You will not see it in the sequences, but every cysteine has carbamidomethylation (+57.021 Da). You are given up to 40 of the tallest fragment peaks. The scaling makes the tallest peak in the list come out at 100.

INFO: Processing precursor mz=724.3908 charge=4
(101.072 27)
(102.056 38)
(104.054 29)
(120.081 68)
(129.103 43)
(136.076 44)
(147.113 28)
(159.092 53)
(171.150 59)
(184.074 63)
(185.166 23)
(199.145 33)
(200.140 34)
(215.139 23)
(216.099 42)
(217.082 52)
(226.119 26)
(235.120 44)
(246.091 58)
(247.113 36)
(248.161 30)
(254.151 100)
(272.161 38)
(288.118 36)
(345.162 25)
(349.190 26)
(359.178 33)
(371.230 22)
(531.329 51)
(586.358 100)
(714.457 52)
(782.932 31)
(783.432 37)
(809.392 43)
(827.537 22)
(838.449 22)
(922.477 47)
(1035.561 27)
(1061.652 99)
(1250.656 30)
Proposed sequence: GTIVM(ox)NLLSDAAQSETWPHIKPQITK
Assignment confidence: very likely
PTMs: oxidation on M5; Theoretical neutral mass: 2893.5008 Da; Mass error: +11.5 ppm; Intensity explained: 62%; Cleavages seen: 9 of 25; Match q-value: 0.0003; From protein: Ketol-acid reductoisomerase, mitochondrial (ilv-2, P38674); Species: Neurospora crassa; Neutral mass: 2893.534 Da; Residues the ladder does not order: G1-I3, M5-Q13, S14-W17, P18-H19, P22-I24
What each peak is:
101.072  imm(Q)
102.056  imm(E)
104.054  imm(M)
129.103  y1-H2O
147.113  y1
159.092  imm(W)
215.139  int(TI)
216.099  int(QS)
217.082  int(SE)
226.119  int(PQ)
235.120  int(PH)
247.113  int(VM(ox))
248.161  y2
254.151  b3-H2O
272.161  b3
371.230  b4
531.329  y9²⁺
586.358  y5
714.457  y6
782.932  y13²⁺
783.432  y13²⁺ M+1
827.537  y7
838.449  y14-NH3²⁺
1061.652  y9

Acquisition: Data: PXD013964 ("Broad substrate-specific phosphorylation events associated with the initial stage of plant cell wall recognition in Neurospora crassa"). Organism(s): Neurospora crassa. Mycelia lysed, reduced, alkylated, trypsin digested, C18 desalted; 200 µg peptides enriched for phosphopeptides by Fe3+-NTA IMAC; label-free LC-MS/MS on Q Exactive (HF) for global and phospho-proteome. Sample details: strain: FGSC 2489; genotype: wild type; medium: Vogel's salts, pre-grown on 2% sucrose; treatment: cellobiose; dose: 0.5%; time: 2 minute. Digestion of the proteins employed trypsin.